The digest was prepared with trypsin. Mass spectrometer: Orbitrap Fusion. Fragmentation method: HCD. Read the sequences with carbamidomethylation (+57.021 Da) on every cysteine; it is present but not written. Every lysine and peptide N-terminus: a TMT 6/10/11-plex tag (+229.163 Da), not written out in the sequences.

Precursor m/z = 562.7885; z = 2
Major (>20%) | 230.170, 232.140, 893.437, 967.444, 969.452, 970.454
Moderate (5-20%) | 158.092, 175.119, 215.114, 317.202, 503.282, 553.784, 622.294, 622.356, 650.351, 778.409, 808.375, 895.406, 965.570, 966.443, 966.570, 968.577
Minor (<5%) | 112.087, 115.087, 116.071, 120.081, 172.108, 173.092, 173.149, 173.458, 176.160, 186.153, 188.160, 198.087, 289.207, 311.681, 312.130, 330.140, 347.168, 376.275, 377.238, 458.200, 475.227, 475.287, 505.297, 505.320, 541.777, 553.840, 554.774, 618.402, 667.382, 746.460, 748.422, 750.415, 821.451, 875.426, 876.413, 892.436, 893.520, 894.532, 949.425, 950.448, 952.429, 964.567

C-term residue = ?
Arginine (R).

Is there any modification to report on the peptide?
Modifications to report: none.

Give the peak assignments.
232.140 [y2], 893.437 [b5], 230.170 [intact tag], 650.351 [b3], 503.282 [b2], 317.202 [b1], 778.409 [b4], 175.119 [y1], 808.375 [y6], 158.092 [y1-NH3], 215.114 [y2-NH3], 622.294 [y5], 553.784 [precursor-H2O 2+], 622.356 [a3], 475.287 [a2], 112.087 [imm. R-NH3], 750.415 [a4], 289.207 [a1], 330.140 [y3-NH3], 120.081 [imm. F], 876.413 [b5-NH3], 458.200 [y4-NH3], 475.227 [y4], 347.168 [y3], 875.426 [b5-H2O]

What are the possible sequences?
1) SWFQDGR | 0.99